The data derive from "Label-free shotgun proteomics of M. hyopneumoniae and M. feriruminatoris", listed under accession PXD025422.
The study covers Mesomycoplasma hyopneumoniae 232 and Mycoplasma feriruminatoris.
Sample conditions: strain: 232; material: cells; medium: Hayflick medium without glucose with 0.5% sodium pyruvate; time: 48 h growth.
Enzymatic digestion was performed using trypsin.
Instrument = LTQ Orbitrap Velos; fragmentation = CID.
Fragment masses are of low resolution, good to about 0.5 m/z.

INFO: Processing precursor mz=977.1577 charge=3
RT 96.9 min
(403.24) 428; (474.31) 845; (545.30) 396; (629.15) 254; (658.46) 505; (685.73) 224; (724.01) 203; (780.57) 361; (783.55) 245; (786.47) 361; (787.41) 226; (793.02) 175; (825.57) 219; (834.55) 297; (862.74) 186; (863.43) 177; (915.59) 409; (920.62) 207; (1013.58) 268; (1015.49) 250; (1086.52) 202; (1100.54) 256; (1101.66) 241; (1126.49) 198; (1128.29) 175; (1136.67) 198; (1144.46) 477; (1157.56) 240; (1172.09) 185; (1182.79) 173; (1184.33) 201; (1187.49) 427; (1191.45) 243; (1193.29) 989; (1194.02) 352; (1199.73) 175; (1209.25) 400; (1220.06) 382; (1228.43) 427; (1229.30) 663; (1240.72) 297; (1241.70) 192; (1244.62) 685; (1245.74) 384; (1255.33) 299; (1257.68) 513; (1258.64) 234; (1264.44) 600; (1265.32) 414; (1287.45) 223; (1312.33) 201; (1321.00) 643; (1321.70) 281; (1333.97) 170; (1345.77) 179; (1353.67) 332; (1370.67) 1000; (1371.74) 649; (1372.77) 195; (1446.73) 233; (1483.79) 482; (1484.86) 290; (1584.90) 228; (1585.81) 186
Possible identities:
1) NLEGVEENQMLILTTGSQGEQLAALDR - 99%
Share of listed intensity explained: 69%
Cleavages seen: 16 of 26
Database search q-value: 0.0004
Protein's organism: Mesomycoplasma hyopneumoniae
Residues the ladder does not order: N1-E3, G4-V5, E6-Q9, M10-L11, Q18-E20, D26-R27
Marked peaks: y3 403.24, y4 474.31, y5 545.30, y6 658.46, y14++ 724.01, y15++ 780.57, y7 786.47, y7 M+1 787.41, b14++ 793.02, b15-H2O++ 834.55, y8 or b17++ 915.59, b9 1013.58, y10 1100.54, b10-H2O 1126.49, b21++ 1136.67, b10 or y21++ 1144.46, b22-H2O++ 1184.33, y11 1187.49, b22++ 1193.29, y22++ 1209.25, b23++ 1228.43, y12 1244.62, y12 M+1 1245.74, b24-H2O++ 1255.33, b11 1257.68, b24++ 1264.44, y24++ 1287.45, b25++ 1321.00, y13 1345.77, b12-NH3 1353.67, b12 1370.67, b12 M+1 1371.74, y14 1446.73, b13 1483.79, b13 M+1 1484.86, b14 1584.90, b14 M+1 1585.81